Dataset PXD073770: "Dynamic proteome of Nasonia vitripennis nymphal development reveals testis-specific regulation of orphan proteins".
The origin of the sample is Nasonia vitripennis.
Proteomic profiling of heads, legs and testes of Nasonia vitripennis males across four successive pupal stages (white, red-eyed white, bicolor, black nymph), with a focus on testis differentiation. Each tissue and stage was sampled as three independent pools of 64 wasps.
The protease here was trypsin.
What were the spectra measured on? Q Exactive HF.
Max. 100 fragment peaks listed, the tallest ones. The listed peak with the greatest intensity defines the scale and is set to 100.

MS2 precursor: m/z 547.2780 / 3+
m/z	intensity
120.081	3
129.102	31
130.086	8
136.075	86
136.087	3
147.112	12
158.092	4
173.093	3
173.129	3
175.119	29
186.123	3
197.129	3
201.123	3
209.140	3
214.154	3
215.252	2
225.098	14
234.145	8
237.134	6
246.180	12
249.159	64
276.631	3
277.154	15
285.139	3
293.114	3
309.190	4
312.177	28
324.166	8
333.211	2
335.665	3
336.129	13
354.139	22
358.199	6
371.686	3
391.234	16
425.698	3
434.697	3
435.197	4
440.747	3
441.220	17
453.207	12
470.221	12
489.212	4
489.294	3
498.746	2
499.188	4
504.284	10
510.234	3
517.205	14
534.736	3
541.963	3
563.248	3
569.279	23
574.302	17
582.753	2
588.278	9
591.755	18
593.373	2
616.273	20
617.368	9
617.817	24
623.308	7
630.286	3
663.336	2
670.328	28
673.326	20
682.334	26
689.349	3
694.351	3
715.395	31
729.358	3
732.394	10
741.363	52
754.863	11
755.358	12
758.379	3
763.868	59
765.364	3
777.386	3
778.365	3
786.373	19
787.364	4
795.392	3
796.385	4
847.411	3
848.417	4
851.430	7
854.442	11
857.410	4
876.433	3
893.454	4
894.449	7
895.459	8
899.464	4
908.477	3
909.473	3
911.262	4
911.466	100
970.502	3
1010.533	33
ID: IYESHVGIATQEHR, 99%
Elemental formula: C71H110N22O23 | Monoisotopic mass: 1638.8114 Da | Matched intensity: 70% | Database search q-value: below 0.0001 | From protein: 1,4-alpha-glucan branching enzyme (100118463, A0A7M7H6I2) | Organism: Nasonia vitripennis | Observed mass: 1638.812 Da | Stretches of unproven order: none
Peak annotations: 175.119 = y(1), 312.177 = y(2), 441.220 = y(3), 569.279 = y(4), 285.139 = y(4)++, 670.328 = y(5), 335.665 = y(5)++, 741.363 = y(6), 854.442 = y(7), 911.466 = y(8), 1010.533 = y(9), 574.302 = y(10)++, 617.817 = y(11)++, 682.334 = y(12)++, 763.868 = y(13)++, 277.154 = b(2), 630.286 = b(5), 729.358 = b(6), 786.373 = b(7), 899.464 = b(8), 970.502 = b(9), 158.092 = y(1)-NH3, 276.631 = y(4)-NH3++, 893.454 = y(8)-H2O, 894.449 = y(8)-NH3, 673.326 = y(12)-H2O++, 754.863 = y(13)-H2O++, 755.358 = y(13)-NH3++, 249.159 = a(2), 758.379 = a(7), 173.093 = internal AT, 209.140 = internal HV-CO, 225.098 = internal SH, 237.134 = internal HV, 293.114 = internal YE, 324.166 = internal SHV, 336.129 = internal ESH-H2O, 354.139 = internal ESH, 453.207 = internal ESHV, 517.205 = internal YESH, 136.075 = Y immonium, 895.459 = y(8)-NH3 iso1